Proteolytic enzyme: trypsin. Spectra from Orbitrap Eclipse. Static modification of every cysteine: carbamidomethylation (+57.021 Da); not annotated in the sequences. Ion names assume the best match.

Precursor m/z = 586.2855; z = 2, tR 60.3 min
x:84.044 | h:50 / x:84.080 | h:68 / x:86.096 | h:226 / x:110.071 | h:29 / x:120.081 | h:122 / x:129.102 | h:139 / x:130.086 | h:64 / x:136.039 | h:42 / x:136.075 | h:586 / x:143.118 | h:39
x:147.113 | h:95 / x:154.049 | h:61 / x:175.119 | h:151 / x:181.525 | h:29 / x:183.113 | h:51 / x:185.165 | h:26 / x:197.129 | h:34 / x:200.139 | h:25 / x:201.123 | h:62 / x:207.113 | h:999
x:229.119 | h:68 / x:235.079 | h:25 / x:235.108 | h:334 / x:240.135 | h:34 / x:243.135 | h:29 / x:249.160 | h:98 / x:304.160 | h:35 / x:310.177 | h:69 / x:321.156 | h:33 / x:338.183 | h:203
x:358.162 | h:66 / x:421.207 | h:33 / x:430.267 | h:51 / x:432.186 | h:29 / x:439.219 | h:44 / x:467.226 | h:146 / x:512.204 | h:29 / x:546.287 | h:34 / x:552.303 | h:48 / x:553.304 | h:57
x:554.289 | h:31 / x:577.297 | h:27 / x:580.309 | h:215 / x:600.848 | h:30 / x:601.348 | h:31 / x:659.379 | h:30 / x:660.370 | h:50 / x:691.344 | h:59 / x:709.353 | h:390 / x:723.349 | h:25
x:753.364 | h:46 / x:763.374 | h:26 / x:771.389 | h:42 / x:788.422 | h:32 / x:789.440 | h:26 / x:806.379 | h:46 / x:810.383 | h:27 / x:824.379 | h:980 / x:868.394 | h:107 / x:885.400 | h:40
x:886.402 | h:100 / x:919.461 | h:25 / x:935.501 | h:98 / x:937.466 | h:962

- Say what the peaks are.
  {"175.119": "y1 +R", "338.183": "y2 +Y", "467.226": "y3 +E", "580.309": "y4 +I", "709.353": "y5 +E", "824.379": "y6 +D", "937.466": "y7 +L", "235.108": "b2 +AY", "321.156": "y2-NH3", "691.344": "y5-H2O", "919.461": "y7-H2O", "207.113": "a2", "201.123": "int(LD-CO)", "229.119": "int(LD)", "243.135": "int(EI)", "358.162": "int(LDE)", "84.044": "E-H2O immonium", "86.096": "L/I immonium", "136.075": "Y immonium"}

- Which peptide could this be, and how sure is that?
  AYLDEIEYR
Certainty: 99%